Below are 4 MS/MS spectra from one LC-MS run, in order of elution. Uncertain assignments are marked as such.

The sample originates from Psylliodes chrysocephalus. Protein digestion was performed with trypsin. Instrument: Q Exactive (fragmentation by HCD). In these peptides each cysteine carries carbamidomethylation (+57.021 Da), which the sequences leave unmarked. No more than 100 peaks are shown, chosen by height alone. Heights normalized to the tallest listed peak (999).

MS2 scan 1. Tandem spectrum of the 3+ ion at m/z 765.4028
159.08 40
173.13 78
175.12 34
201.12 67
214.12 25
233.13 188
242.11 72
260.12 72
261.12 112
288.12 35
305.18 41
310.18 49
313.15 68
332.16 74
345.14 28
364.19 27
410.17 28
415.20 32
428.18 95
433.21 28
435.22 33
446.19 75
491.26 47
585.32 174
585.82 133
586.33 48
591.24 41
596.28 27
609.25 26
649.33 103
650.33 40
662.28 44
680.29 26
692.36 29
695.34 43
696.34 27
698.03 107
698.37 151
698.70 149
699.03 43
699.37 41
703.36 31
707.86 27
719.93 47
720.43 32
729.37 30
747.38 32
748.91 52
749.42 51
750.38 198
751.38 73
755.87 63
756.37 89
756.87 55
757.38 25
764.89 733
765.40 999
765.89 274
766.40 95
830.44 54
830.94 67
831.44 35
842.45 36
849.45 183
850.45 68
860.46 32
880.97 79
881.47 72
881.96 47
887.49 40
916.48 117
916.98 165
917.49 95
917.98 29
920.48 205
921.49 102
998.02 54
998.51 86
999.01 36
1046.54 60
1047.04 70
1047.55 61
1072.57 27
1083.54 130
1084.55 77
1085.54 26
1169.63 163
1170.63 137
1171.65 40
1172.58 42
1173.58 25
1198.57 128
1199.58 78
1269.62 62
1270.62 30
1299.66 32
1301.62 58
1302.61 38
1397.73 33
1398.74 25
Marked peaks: 310.18 = y2, 1072.57 = y9, 1169.63 = y10, 585.32 = y10^2, 1397.73 = y12, 748.91 = y13^2, 830.44 = y14^2, 880.97 = y15^2, 916.48 = y16^2, 998.02 = y17^2, 1046.54 = y18^2, 698.03 = y18^3, 201.12 = b2, 692.36 = y6-H2O, 1299.66 = b12-H2O, 173.13 = a2, 288.12 = internal EGT, 332.16 = internal PYA, 364.19 = internal TYV, 433.21 = internal PYAT, 435.22 = internal ATYV, 650.33 = internal PKHEGT, 695.34 = internal PYATYV, 585.82 = y10^2 M+1, 586.33 = y10^2 M+2, 696.34 = internal PYATYV M+1, 698.37 = y18^3 M+1, 698.70 = y18^3 M+2, 699.03 = y18^3 M+3, 830.94 = y14^2 M+1, 881.47 = y15^2 M+1, 881.96 = y15^2 M+2, 916.98 = y16^2 M+1, 917.49 = y16^2 M+2, 917.98 = y16^2 M+3, 998.51 = y17^2 M+1, 999.01 = y17^2 M+2, 1047.04 = y18^2 M+1, 1047.55 = y18^2 M+2, 1170.63 = y10 M+1, 1398.74 = y12 M+1
Suggested sequence: LSPYATYVVEPPKHEGTIYK at M+2 (confident, 99%)
Modified residues: none; Cleavages seen: 10 of 19; From protein: 1,4-alpha-glucan branching enzyme (PSYICH_LOCUS12677, A0A9P0GJT3); Species: Psylliodes chrysocephalus

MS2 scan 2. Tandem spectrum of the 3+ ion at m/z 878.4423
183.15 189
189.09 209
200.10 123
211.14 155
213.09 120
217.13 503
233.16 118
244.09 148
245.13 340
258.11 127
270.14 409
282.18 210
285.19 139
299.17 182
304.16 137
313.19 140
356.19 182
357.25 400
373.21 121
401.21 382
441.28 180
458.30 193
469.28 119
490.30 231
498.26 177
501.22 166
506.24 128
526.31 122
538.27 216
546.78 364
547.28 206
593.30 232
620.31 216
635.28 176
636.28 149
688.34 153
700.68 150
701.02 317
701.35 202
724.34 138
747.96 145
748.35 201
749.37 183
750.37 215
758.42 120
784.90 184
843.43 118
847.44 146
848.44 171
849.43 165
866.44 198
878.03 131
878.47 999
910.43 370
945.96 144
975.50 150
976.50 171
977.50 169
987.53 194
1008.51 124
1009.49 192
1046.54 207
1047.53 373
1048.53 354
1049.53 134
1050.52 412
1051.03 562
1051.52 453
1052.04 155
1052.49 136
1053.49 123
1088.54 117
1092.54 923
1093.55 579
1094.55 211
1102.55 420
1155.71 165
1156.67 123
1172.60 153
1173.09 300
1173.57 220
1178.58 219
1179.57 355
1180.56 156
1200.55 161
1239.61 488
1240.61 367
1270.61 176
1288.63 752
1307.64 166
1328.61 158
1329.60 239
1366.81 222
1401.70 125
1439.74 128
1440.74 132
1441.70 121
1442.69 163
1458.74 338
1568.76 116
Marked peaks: 304.16 = y2, 401.21 = y3, 538.27 = y4, 866.44 = y7, 1092.54 = y9, 546.78 = y9^2, 1239.61 = y10, 620.31 = y10^2, 1439.74 = y12, 1568.76 = y13, 784.90 = y13^2, 1050.52 = y18^2, 1172.60 = y20^2, 189.09 = b2, 848.44 = y7-H2O, 270.14 = b3-H2O, 282.18 = internal PLA, 526.31 = internal PFPLA, 547.28 = y9^2 M+1, 849.43 = y7-H2O M+1, 1051.03 = y18^2 M+1, 1051.52 = y18^2 M+2, 1052.04 = y18^2 M+3, 1093.55 = y9 M+1, 1094.55 = y9 M+2, 1240.61 = y10 M+1, 1440.74 = y12 M+1
Suggested sequence: TSVPFPLASYETVFPESIQHPER at M+2 (confident, 99%)
Modified residues: none; Cleavages seen: 11 of 22; From protein: Acyl-CoA synthetase short-chain family member 3, mitochondrial (PSYICH_LOCUS15349, A0A9P0DCD3); Species: Psylliodes chrysocephalus

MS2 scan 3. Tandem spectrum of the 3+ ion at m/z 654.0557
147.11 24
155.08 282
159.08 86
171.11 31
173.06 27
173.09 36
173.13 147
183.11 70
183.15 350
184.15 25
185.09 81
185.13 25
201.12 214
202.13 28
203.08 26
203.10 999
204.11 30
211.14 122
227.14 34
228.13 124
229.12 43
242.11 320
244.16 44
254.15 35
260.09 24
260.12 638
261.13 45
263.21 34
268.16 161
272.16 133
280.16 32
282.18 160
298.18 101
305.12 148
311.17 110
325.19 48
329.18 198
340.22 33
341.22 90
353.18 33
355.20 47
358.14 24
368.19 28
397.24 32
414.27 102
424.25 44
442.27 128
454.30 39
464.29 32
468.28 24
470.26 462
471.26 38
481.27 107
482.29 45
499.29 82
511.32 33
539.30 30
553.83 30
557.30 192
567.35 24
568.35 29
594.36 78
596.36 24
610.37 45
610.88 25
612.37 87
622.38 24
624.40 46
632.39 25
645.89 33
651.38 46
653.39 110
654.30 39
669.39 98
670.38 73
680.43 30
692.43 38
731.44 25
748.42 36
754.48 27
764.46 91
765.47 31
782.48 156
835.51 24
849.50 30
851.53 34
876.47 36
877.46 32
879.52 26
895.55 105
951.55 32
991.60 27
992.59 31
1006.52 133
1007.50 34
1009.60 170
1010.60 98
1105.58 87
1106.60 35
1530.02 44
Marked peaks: nothing assigned
Suggested sequence: none found

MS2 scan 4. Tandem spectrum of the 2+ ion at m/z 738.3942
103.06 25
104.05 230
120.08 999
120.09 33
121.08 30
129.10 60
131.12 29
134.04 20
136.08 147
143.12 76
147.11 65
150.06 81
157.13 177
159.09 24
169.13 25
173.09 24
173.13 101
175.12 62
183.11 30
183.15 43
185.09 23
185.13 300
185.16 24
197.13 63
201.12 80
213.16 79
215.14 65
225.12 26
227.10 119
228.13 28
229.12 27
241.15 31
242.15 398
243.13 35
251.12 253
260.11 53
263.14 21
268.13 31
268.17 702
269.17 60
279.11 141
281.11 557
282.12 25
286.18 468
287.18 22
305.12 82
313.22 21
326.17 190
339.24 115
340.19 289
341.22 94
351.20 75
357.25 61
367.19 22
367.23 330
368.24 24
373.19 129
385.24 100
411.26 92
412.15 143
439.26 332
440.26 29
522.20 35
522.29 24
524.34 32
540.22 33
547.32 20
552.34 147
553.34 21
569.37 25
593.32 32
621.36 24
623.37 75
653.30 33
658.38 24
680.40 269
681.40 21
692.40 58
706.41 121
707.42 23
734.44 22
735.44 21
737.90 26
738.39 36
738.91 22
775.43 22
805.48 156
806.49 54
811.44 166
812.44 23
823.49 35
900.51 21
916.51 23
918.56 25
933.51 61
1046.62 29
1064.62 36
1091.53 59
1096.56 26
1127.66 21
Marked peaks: 134.04 = y1, 281.11 = y2, 412.15 = y3, 540.22 = y4, 653.30 = y5, 1091.53 = y9, 185.13 = b2, 286.18 = b3, 385.24 = b4, 823.49 = b8, 1064.62 = b10, 522.20 = y4-H2O, 268.17 = b3-H2O, 367.23 = b4-H2O, 593.32 = b6-H2O, 706.41 = b7-H2O, 805.48 = b8-H2O, 918.56 = b9-H2O, 1046.62 = b10-H2O, 157.13 = a2, 357.25 = a4, 738.39 = parent^2, 169.13 = internal VP-CO, 173.13 = internal TV-CO, 183.11 = internal TV-H2O, 185.16 = internal LV-CO, 197.13 = internal VP, 201.12 = internal TV, 213.16 = internal LV, 215.14 = internal LT, 225.12 = internal EL-H2O, 227.10 = internal PE, 242.15 = internal LQ, 243.13 = internal EL, 251.12 = internal MF-CO, 260.11 = internal QM, 279.11 = internal MF, 326.17 = internal VPE, 340.19 = internal PEL, 341.22 = internal VLQ, 373.19 = internal LQM, 411.26 = internal LTVP, 439.26 = internal VPEL, 552.34 = internal PELVL, 680.40 = internal PELVLQ, 104.05 = Imm-M, 120.08 = Imm-F, 121.08 = Imm-F M+1, 269.17 = b3-H2O M+1, 282.12 = y2 M+1, 287.18 = b3 M+1, 368.24 = b4-H2O M+1, 440.26 = internal VPEL M+1, 681.40 = internal PELVLQ M+1, 707.42 = b7-H2O M+1, 806.49 = b8-H2O M+1
Suggested sequence: ALTVPELVLQMFD (confident, 99%)
Modified residues: none; Precursor error: -0.2 ppm; Cleavages seen: 8 of 12; From protein: Tubulin beta chain (PSYICH_LOCUS1934, A0A9P0G891); Species: Psylliodes chrysocephalus